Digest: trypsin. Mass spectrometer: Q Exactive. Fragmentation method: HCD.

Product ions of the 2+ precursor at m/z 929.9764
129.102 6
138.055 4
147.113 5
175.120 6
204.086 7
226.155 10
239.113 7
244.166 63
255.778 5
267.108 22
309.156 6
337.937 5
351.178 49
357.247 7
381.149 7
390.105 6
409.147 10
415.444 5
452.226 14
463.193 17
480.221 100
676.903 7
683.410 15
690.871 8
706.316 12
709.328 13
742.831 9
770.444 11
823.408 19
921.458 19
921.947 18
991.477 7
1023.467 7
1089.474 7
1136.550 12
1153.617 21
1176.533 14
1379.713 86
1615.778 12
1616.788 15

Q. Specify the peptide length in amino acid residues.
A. It contains 19 residues.

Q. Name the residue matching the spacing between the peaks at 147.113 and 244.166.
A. Taking the difference yields 97.053, in agreement with proline (P), residue mass 97.053.

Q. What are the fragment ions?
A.
y(1)	147.113
y(2)	244.166
y(3)	357.247
y(7)	683.410
y(8)	770.444
y(13)	1153.617
y(15)	1379.713
y(17)++	823.408
b(3)	351.178
b(4)	480.221
b(6)	706.316
b(12)	1176.533
b(17)	1615.778
y(1)-H2O	129.102
y(2)-H2O	226.155
b(4)-NH3	463.193
b(16)-H2O++	742.831
a(4)	452.226
precursor-NH3++	921.458
int HE-CO	239.113
int HE	267.108
int NHE	381.149
b(17) 13C	1616.788

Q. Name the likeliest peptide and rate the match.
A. VNHEPEPASGASPGATIPK (confidence 0.99)

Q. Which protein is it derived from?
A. Myc box-dependent-interacting protein 1 (Bin1, O08539), residues 313 to 331.